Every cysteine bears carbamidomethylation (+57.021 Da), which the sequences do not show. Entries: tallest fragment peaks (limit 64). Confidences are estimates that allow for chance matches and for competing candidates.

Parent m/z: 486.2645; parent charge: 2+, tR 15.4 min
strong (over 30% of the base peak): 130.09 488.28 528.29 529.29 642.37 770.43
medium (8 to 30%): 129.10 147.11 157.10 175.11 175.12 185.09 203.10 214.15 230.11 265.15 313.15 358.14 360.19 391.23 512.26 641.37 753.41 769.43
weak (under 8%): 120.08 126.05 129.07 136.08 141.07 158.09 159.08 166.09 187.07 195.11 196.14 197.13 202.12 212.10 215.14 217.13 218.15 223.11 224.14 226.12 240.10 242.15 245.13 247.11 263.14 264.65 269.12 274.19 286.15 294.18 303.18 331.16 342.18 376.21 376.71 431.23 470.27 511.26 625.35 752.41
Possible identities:
1) TTQLPQQR (firm, 99%)
PTMs: none; Molecular formula: C40H70N14O14; Precursor error: -5.3 ppm; Share of listed intensity explained: 30%; Bonds covered: 6 of 7
Fragment ions: 158.09 y1-NH3, 175.11 a2, 175.12 y1, 185.09 b2-H2O, 203.10 b2, 264.65 y4++, 286.15 y2-NH3, 303.18 y2, 313.15 b3-H2O, 331.16 b3, 431.23 y3, 511.26 y4-NH3, 528.29 y4, 641.37 y5, 769.43 y6

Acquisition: The sample comes from Mus musculus. Conditions of this sample: strain: C57BL/6J; material: quadriceps muscle; extract: multiplexed kinase inhibitor bead enrichment. Proteins were subjected to digestion with trypsin. The instrument in this experiment was Q Exactive HF; ions were fragmented by HCD.